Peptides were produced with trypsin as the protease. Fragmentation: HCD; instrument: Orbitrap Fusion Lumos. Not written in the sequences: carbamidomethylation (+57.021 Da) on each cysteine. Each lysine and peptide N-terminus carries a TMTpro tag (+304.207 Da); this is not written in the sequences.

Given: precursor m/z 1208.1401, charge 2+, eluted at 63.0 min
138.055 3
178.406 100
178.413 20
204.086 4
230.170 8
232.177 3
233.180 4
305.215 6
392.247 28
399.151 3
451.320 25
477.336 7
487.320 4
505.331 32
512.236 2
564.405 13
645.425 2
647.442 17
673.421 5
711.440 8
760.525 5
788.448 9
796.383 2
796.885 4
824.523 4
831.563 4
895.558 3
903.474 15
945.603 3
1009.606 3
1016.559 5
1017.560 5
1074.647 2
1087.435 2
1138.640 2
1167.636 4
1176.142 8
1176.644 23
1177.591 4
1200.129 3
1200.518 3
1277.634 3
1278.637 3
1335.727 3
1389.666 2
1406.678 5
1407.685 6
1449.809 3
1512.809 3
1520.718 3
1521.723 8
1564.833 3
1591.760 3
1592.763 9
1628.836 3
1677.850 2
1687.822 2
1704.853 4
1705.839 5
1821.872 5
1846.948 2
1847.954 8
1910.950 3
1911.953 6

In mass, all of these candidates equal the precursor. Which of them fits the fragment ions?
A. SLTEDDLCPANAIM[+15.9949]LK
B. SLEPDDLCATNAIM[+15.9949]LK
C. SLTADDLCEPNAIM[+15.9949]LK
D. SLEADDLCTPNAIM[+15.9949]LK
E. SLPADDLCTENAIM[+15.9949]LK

Candidate E. Matches (b and y ions) = 13 for A, 13 for B, 13 for C, 13 for D and 20 for E.

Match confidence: confident, 99%
Matched peaks: {"tag ion": 305.215, "b1": 392.247, "internal PADD": 399.151, "y1": 451.320, "a2": 477.336, "b2-H2O": 487.320, "b2": 505.331, "internal PADDL": 512.236, "y2": 564.405, "a4": 645.425, "y3-CH4SO": 647.442, "b4": 673.421, "y3": 711.440, "y4-CH4SO": 760.525, "b5": 788.448, "y4": 824.523, "y5-CH4SO": 831.563, "y5": 895.558, "b6": 903.474, "y6-CH4SO": 945.603, "y6": 1009.606, "b7": 1016.559, "b7 13C": 1017.560, "y7-CH4SO": 1074.647, "y7": 1138.640, "prec-CH4SO++": 1176.142, "prec-CH4SO++ 13C": 1176.644, "b9": 1277.634, "b9 13C": 1278.637, "y9-CH4SO": 1335.727, "b10": 1406.678, "b10 13C": 1407.685, "y10": 1512.809, "b11": 1520.718, "b12": 1591.760, "b13-NH3": 1687.822, "b13": 1704.853, "y14-CH4SO": 1846.948, "y14": 1910.950}